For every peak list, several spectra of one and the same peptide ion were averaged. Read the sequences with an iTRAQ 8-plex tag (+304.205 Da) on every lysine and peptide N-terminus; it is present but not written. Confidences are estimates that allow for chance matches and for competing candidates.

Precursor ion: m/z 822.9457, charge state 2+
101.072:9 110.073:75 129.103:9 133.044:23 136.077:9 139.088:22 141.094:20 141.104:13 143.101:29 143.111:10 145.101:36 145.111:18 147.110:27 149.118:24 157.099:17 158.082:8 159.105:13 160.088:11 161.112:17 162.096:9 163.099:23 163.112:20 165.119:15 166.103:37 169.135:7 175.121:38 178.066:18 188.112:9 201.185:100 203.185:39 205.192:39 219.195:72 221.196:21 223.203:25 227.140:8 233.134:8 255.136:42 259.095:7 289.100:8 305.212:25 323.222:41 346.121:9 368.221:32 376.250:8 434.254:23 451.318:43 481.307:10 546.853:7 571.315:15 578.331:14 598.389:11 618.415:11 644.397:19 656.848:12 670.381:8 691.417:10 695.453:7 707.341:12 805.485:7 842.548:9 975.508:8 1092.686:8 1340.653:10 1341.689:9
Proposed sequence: EHVFDDFK
Probability correct: 0.90
Modifications: only the fixed ones | Protein: Peroxiredoxin Bcp (bcp, P0AE52) | Protein positions: 133-140 | Protein's organism: Escherichia coli
Ions assigned: 110.073 [immonium H], 305.212 [intact tag], 434.254 [b(1)], 451.318 [y(1)], 571.315 [b(2)], 598.389 [y(2)], 670.381 [b(3)], 975.508 [y(5)]

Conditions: The sample was taken from Escherichia coli. Fragmentation: HCD.